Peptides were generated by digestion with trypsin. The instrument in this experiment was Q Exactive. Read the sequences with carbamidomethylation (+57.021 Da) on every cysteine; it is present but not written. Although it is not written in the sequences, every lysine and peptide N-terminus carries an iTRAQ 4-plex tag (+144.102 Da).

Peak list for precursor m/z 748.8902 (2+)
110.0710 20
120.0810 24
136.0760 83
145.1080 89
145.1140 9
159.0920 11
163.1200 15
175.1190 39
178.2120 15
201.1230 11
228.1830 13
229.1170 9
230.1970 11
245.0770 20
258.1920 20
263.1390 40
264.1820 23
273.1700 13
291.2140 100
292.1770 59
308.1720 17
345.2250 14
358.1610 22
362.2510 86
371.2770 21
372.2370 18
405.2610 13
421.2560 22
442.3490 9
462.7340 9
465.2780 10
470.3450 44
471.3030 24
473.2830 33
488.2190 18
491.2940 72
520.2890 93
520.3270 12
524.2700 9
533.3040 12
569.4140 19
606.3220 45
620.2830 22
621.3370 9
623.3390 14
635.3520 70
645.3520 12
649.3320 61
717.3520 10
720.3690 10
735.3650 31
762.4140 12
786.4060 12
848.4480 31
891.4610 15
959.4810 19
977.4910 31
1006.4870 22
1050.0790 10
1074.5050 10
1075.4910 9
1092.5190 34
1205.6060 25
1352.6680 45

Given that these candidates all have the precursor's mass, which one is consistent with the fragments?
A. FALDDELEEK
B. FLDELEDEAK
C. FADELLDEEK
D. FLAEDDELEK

B, namely FLDELEDEAK. Matched fragment ions of the b and y series: 3 for A, 16 for B, 4 for C and 6 for D.

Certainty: 0.99
Peaks accounted for:
- immonium F, 120.0810
- intact tag, 145.1080
- int(LD-CO), 201.1230
- int(LD), 229.1170
- int(DE), 245.0770
- a1, 264.1820
- y1, 291.2140
- b1, 292.1770
- y2-NH3, 345.2250
- int(LDE), 358.1610
- y2, 362.2510
- b2, 405.2610
- y3-H2O, 473.2830
- y3, 491.2940
- b3, 520.2890
- y4, 606.3220
- a4, 621.3370
- b4, 649.3320
- y5-H2O, 717.3520
- y5, 735.3650
- b5, 762.4140
- y6, 848.4480
- b6, 891.4610
- y7-H2O, 959.4810
- y7, 977.4910
- b7, 1006.4870
- y8-H2O, 1074.5050
- y8-NH3, 1075.4910
- y8, 1092.5190
- y9, 1205.6060